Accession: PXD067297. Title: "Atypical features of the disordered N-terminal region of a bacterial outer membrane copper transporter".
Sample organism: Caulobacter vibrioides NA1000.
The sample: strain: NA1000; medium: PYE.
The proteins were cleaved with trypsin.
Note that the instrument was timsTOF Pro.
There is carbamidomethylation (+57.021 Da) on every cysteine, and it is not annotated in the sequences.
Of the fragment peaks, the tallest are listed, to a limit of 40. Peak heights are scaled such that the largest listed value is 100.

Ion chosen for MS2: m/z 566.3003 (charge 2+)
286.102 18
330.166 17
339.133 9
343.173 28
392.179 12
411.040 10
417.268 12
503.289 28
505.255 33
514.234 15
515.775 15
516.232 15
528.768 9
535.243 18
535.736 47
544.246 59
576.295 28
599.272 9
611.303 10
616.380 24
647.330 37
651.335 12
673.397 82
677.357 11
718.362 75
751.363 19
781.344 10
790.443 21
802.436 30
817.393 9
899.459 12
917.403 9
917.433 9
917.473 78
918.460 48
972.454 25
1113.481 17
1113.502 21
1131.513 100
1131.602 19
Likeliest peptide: TLDEGLSAAVR
ID confidence: very high, 99%
PTMs: none; Calculated mass: 1130.5932 Da; Mass error: -6.3 ppm; Explained intensity: 31%; Bond coverage: 6 of 10; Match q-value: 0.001; From protein: Valine--tRNA ligase (valS, Q9A8N3); Protein's organism: Caulobacter vibrioides; Measured neutral mass: 1130.586 Da; Termini: one end was not made by the enzyme; Residues whose order the peaks leave open: S7-R11
Peaks accounted for:
* 673.397 = y7
* 917.473 = y9
* 802.436 = y8
* 503.289 = y5
* 616.380 = y6
* 1131.602 = precursor
* 330.166 = b3
* 516.232 = b5
* 515.775 = y10++
* 899.459 = y9-H2O
* 611.303 = b6-H2O